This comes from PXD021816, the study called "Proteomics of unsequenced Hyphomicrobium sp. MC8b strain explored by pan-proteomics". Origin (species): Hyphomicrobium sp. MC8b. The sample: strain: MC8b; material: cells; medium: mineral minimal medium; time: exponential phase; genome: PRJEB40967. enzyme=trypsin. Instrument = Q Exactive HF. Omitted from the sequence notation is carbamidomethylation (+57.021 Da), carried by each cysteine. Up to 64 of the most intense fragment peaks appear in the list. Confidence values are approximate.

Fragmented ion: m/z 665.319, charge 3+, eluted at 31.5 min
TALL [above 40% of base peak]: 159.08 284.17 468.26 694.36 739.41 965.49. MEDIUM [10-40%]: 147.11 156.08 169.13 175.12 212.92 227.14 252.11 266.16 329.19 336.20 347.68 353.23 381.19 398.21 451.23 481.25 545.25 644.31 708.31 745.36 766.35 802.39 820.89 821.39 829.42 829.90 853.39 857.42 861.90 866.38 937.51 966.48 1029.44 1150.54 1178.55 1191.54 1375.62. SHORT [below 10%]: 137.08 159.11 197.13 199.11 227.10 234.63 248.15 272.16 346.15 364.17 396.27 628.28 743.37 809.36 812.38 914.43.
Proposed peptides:
#1 TGLPVRDPEYGTRMDHK, carrying a sodium ion in place of a proton (+21.982 Da) at an undetermined site (90%)
Observed mass: 1992.935 Da
Assignments: 147.11 -> y1; 159.08 -> b2; 266.16 -> y2-18; 272.16 -> b3; 284.17 -> y2; 346.15 -> y5-17^2; 353.23 -> PVR internal; 468.26 -> PVRD internal; 628.28 -> y10^2; 708.31 -> y5; 739.41 -> b7; 809.36 -> y6; 853.39 -> y14-17^2; 861.90 -> y14^2; 866.38 -> y7; 937.51 -> a9; 965.49 -> b9; 1029.44 -> y8